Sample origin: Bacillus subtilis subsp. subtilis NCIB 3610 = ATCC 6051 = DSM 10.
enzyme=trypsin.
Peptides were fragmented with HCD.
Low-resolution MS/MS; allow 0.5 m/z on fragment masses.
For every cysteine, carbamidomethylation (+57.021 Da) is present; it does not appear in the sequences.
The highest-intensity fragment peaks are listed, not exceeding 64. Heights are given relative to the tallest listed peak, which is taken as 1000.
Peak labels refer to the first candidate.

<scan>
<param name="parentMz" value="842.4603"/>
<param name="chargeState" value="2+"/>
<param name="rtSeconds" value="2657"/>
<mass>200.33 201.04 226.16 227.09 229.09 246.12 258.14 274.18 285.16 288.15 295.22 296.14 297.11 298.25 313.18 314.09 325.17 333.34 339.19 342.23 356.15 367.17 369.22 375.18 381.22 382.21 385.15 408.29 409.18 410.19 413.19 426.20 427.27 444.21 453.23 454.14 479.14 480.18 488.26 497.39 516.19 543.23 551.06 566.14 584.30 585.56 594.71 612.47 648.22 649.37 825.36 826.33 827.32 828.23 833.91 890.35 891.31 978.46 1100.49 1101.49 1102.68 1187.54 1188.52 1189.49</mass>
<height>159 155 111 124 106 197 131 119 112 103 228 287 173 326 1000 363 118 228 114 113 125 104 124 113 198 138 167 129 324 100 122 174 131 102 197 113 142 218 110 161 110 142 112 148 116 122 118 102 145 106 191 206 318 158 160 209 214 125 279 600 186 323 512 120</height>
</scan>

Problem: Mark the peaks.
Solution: 375.18 (y3), 488.26 (y4), 648.22 (y5), 890.35 (y7), 1100.49 (y9), 1187.54 (y10), 313.18 (b3), 426.20 (b4), 497.39 (b5), 584.30 (b6), 258.14 (y2-18), 296.14 (b3-17), 408.29 (b4-18), 409.18 (b4-17), 479.14 (b5-18), 480.18 (b5-17), 285.16 (a3), 410.19 (b4-17 isotope)

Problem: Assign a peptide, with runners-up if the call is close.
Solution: QALLASPINQCLVEK
Confidence: confident, 99%
Next best: none close

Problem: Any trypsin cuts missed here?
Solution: No missed sites.

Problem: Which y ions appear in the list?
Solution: y3, y4, y5, y7, y9 and y10.

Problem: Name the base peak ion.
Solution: What appears at m/z 313.18 is b3, namely the first 3 residues (QAL), charge 1+.